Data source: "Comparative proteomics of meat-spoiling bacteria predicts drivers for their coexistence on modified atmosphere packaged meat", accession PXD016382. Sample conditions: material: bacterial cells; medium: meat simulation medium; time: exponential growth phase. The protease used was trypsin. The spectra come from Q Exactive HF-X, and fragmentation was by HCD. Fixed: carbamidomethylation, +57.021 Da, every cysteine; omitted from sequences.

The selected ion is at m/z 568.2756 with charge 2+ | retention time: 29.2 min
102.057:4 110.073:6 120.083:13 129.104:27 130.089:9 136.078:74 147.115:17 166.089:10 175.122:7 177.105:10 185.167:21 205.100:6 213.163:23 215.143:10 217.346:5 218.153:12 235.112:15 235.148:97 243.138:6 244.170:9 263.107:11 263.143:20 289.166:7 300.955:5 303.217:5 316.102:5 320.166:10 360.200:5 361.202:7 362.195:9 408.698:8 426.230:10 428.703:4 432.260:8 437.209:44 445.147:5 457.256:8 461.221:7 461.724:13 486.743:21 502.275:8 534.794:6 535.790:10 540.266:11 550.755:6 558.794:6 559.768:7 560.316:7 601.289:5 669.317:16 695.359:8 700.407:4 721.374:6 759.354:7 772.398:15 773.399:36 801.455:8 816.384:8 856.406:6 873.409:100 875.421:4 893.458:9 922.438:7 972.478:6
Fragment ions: 175.122 y1, 289.166 y3, 426.230 y4, 540.266 y5, 669.317 y6, 816.384 y7, 408.698 y7^2, 873.409 y8, 437.209 y8^2, 972.478 y9, 486.743 y9^2, 263.143 b2, 320.166 b3, 235.148 a2, 559.768 p-NH3^2, 177.105 internal GF-CO, 205.100 internal GF, 102.057 E immonium, 110.073 H immonium, 120.083 F immonium, 136.078 Y immonium
Ranked matches:
1) YVGFENHGGR	very high
Formula: C50H70N16O15; Calculated mass: 1134.5207 Da; Backbone bonds with an ion: 8 of 9; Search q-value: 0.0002; Organism: Brochothrix thermosphacta; Neutral mass: 1134.537 Da; Stretches of unproven order: none